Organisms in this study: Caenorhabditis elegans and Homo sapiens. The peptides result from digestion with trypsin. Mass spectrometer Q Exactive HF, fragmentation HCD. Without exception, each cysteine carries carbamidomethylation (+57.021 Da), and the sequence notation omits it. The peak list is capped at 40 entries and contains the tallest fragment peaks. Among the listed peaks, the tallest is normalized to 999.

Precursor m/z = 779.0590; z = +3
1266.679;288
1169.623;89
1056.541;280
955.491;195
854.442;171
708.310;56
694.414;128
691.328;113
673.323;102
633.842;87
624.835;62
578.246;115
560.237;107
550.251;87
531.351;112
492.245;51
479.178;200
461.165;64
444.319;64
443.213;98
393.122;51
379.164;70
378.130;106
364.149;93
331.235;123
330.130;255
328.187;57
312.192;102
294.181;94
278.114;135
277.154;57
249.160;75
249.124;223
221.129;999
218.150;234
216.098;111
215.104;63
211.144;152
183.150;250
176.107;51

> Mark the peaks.
218.150 y2 +AK, 331.235 y3 +I, 444.319 y4 +L, 531.351 y5 +S, 694.414 y6 +Y, 854.442 y7 +C, 955.491 y8 +T, 1056.541 y9 +T, 1169.623 y10 +L, 1266.679 y11 +P, 633.842 y11++, 249.124 b2 +TF, 364.149 b3 +D, 479.178 b4 +D, 578.246 b5 +V, 691.328 b6 +L, 624.835 y11-H2O++, 461.165 b4-H2O, 560.237 b5-H2O, 673.323 b6-H2O, 221.129 a2, 550.251 a5, 183.150 internal PL-CO, 211.144 internal PL, 215.104 internal DV, 216.098 internal NT, 249.160 internal LY-CO, 277.154 internal LY, 278.114 internal YN, 294.181 internal TPL-H2O, 312.192 internal TPL, 328.187 internal DVL, 330.130 internal DDV, 378.130 internal FDD, 379.164 internal YNT, 443.213 internal DDVL, 492.245 internal LYNT

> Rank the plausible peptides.
  TFDDVLYNTPLTTCYSLIAK - firm, 99%

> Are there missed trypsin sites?
No missed sites.

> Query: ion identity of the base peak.
The peak at m/z 221.129 belongs to a2, i.e. the first 2 residues (TF), charge 1+, minus CO.

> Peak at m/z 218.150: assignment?
Identity of m/z 218.150: y2 - the last 2 residues (AK), charge 1+.

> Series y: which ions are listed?
y2, y3, y4, y5, y6, y7, y8, y9, y10 and y11.